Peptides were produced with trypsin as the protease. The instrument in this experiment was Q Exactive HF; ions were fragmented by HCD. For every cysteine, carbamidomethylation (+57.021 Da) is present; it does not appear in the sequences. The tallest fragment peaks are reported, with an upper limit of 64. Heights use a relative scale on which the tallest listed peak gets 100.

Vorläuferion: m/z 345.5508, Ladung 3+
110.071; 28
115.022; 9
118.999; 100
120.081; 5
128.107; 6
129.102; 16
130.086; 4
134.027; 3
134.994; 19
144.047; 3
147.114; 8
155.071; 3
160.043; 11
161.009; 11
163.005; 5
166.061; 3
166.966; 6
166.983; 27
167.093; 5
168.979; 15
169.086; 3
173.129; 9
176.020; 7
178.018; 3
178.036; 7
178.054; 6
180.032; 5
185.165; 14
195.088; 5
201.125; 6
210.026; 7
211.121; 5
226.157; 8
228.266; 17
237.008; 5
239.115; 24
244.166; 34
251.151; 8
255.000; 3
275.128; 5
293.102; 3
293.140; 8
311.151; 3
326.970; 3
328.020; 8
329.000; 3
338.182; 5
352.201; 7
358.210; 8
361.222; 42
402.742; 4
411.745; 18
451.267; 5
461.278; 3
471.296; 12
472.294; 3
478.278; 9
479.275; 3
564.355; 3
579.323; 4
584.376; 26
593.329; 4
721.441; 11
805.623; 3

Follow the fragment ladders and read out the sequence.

Converting the precursor at m/z 345.5508 (3+) to neutral mass gives 1033.631 Da.

y ladder, read from the C-terminal end, beginning with water plus a proton (19.018):
y1 147.114: +128.096 = K
y2 244.166: +97.052 = P
y3 358.210: +114.044 = N
y4 471.296: +113.086 = L/I
y5 584.376: +113.080 = L/I
y6 721.441: +137.065 = H
Last y -> MH+ (whole peptide): 313.20 = a stretch that the mass alone does not identify

b series (read from the N-terminus; start 1.007, a proton):
b 451.267: +450.260 = a stretch that the mass alone does not identify
b 564.355: +113.088 = L/I

From these steps alone: {313.20}HLLNPK. L is written for L/I.

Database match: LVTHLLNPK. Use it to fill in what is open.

- LVT: calculated 313.200, observed 313.20
Peptide mass: 1033.628 Da (calculated).

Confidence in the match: 99%
Peak annotations: [(147.114, "y_1"), (244.166, "y_2"), (358.210, "y_3"), (471.296, "y_4"), (584.376, "y_5"), (721.441, "y_6"), (361.222, "y_6^2+"), (411.745, "y_7^2+"), (461.278, "y_8^2+"), (451.267, "b_4"), (564.355, "b_5"), (129.102, "y_1-H2O"), (130.086, "y_1-NH3"), (226.157, "y_2-H2O"), (402.742, "y_7-H2O^2+"), (185.165, "a_2"), (338.182, "int(VTH)"), (352.201, "int(THL)"), (478.278, "int(HLLN)"), (110.071, "H immonium")]